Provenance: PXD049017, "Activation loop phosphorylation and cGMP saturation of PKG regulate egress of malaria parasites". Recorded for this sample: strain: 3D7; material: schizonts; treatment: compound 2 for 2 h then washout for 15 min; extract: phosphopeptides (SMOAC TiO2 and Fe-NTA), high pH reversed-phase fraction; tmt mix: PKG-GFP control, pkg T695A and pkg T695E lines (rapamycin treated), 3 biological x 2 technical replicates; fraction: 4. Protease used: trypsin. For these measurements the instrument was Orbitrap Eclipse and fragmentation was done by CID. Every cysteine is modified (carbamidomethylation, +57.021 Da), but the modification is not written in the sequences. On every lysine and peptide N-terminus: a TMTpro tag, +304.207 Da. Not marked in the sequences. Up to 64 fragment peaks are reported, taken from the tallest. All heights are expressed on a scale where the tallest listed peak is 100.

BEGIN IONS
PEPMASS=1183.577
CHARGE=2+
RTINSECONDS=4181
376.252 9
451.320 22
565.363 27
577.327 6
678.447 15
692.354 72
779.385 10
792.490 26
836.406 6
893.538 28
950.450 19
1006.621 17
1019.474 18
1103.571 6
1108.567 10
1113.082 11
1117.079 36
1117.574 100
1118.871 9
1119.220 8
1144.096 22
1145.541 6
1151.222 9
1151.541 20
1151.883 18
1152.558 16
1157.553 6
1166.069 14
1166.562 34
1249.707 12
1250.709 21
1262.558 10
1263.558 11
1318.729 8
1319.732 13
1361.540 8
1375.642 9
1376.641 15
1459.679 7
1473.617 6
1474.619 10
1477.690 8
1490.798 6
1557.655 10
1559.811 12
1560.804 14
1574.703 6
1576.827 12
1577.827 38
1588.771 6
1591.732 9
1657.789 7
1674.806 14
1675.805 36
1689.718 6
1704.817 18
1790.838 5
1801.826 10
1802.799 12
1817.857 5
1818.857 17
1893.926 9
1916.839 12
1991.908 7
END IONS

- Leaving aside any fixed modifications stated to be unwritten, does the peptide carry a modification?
  Yes, it has phosphorylation on S8.

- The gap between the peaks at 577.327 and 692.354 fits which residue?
  Measured gap 115.027 versus residue mass 115.027: a match to aspartate (D).

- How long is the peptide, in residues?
  Its length is 16 residues.

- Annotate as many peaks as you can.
  b1 at 376.25; y1 at 451.32; y2 at 565.36; b3 at 577.33; y3 at 678.45; b4 at 692.35; b5 at 779.39; y4 at 792.49; b6 at 836.41; y5 at 893.54; b7 at 950.45; y6 at 1006.62; b8-H3PO4 at 1019.47; y8 at 1249.71; b10-H3PO4 at 1262.56; b10-H3PO4 isotope at 1263.56; y9-H3PO4 at 1318.73; y9-H3PO4 isotope at 1319.73; b11-H3PO4 at 1375.64; b11-H3PO4 isotope at 1376.64; b11 at 1473.62; b11 isotope at 1474.62; y12-H3PO4 at 1576.83; y12-NH3 at 1657.79; y12 at 1674.81; b15-H3PO4 at 1817.86

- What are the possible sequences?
  ASNDSGNS[+79.9663]NELTNLNK, very strong, 99%

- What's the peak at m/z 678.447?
  At m/z 678.447 the ion is y3, which denotes the last 3 residues (LNK), charge 1+.

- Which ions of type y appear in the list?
  y1, y2, y3, y4, y5, y6, y8 and y12.

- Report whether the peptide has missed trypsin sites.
  None.